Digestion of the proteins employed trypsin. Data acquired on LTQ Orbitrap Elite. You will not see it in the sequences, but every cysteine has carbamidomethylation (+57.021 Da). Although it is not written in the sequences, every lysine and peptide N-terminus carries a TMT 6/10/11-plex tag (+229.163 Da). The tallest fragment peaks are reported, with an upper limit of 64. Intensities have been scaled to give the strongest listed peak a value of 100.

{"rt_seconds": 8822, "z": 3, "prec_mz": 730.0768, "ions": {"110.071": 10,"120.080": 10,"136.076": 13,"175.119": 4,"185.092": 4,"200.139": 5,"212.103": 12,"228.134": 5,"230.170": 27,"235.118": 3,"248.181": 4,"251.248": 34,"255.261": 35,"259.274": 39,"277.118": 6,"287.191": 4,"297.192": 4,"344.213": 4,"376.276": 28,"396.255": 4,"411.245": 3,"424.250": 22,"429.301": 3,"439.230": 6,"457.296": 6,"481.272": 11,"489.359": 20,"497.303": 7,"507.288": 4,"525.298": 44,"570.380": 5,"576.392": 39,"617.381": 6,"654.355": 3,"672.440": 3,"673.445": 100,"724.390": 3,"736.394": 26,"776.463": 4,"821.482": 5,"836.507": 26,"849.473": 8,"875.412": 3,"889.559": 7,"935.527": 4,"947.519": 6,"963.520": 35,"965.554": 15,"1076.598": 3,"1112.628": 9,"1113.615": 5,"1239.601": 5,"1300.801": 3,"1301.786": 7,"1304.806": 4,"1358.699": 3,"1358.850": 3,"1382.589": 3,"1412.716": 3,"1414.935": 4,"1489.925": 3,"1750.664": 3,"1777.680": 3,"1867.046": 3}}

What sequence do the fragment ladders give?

For the precursor at m/z 730.0768 in charge state 3+, the neutral mass is 2187.209 Da.

y series, read from the C-terminus, starting from water plus a proton (19.018):
y1 376.276: +357.258 = K(+229.16)
y2 489.359: +113.083 = L/I
y3 576.392: +87.033 = S
y4 673.445: +97.053 = P
y5 836.507: +163.062 = Y
y6 965.554: +129.047 = E
y7 1112.628: +147.074 = F
Whole peptide (MH+) minus the last y ion: 1075.59 = unidentified residues

b ladder, read from the N-terminal end, beginning with a proton (1.007):
b1 287.191: +286.184 = G with the terminal +229.16
b2 424.250: +137.059 = H
b3 525.298: +101.048 = T
b5 736.394: +211.096 = perhaps N + P (order unknown)
b6 849.473: +113.079 = L/I
b7 963.520: +114.047 = N
b8 1076.598: +113.078 = L/I

These singly charged ions give only part of the sequence: GHT<gap 211.096>LNLFEYPSLK. Each L may be isoleucine.

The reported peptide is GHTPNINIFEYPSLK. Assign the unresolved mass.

The gap of 211.096 is PN, calculated 211.096.
Whole peptide: calculated 2187.209 Da, measured 2187.209.

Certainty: very high
What each peak is: 110.071 is imm H; 120.080 is imm F; 136.076 is imm Y; 185.092 is int. PS; 200.139 is int. NI-28; 212.103 is int. PN; 228.134 is int. NI; 230.170 is whole tag; 277.118 is int. FE; 287.191 is b1; 376.276 is y1; 396.255 is a2; 424.250 is b2; 439.230 is int. PNIN; 489.359 is y2; 497.303 is a3; 507.288 is b3-18; 525.298 is b3; 576.392 is y3; 673.445 is y4; 736.394 is b5; 821.482 is a6; 836.507 is y5; 849.473 is b6; 935.527 is a7; 963.520 is b7; 965.554 is y6; 1076.598 is b8; 1112.628 is y7